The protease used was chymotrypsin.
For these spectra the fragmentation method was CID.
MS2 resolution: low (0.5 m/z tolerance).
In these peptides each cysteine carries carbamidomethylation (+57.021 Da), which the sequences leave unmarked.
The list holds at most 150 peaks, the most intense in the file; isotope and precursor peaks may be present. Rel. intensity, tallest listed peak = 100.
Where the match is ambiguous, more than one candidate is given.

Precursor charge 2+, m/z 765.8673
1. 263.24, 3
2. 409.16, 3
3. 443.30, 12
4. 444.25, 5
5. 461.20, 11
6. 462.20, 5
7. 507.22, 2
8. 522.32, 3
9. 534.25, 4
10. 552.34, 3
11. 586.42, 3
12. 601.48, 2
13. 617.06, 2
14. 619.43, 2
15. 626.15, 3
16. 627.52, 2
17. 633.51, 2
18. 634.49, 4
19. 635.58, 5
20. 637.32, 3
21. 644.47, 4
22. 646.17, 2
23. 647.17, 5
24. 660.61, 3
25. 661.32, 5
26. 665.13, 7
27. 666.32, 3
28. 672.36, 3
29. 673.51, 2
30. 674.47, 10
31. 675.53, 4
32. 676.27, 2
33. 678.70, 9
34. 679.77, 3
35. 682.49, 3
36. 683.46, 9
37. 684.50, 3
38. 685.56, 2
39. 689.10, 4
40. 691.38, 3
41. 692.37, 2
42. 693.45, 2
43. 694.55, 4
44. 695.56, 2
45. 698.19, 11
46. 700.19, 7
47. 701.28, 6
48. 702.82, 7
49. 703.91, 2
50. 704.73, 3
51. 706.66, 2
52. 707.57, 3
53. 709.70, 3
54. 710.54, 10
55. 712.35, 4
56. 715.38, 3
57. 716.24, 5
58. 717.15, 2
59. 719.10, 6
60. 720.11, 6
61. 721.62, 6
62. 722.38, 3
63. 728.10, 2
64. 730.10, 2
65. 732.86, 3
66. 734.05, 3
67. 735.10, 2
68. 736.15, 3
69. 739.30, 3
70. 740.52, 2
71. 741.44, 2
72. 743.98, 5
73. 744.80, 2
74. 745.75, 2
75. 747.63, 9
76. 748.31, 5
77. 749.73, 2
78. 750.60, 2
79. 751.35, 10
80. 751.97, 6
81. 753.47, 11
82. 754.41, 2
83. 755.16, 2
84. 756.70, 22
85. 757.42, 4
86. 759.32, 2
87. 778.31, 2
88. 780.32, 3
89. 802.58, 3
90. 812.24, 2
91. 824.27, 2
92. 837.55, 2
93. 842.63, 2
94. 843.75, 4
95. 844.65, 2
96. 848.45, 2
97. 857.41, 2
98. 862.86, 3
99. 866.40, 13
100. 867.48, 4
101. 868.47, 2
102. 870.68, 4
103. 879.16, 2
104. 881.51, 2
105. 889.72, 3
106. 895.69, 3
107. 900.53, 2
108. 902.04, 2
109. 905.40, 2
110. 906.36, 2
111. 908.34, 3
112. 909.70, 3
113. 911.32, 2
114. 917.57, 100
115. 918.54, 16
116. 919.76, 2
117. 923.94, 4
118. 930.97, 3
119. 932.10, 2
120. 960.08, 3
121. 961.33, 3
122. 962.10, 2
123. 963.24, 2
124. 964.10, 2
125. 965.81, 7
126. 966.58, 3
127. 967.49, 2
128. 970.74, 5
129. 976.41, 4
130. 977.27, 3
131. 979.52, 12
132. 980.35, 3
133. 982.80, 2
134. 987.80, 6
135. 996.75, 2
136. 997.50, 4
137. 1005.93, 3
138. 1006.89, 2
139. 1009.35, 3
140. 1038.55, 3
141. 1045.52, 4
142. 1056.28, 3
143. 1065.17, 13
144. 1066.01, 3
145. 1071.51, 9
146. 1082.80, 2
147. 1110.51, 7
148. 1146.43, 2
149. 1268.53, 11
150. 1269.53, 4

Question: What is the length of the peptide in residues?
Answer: 14 amino acid residues.

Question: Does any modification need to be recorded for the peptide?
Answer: No.

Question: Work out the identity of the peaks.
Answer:
- 409.16: y3+
- 522.32: y4+
- 751.35: y7+
- 866.40: y8+
- 979.52: y9+
- 1110.51: y10+
- 1268.53: y12+
- 780.32: b7+
- 1009.35: b10+
- 683.46: b13++
- 534.25: b5-H2O+
- 674.47: b13-H2O++
- 756.70: precursor-H2O++
- 867.48: y8+ isotope
- 980.35: y9+ isotope
- 1269.53: y12+ isotope

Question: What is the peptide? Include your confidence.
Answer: YVGTMLDGGDLSRF
Estimated confidence: high

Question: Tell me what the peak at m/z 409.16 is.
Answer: m/z 409.16 is y3+: the last 3 residues (SRF), charge 1+.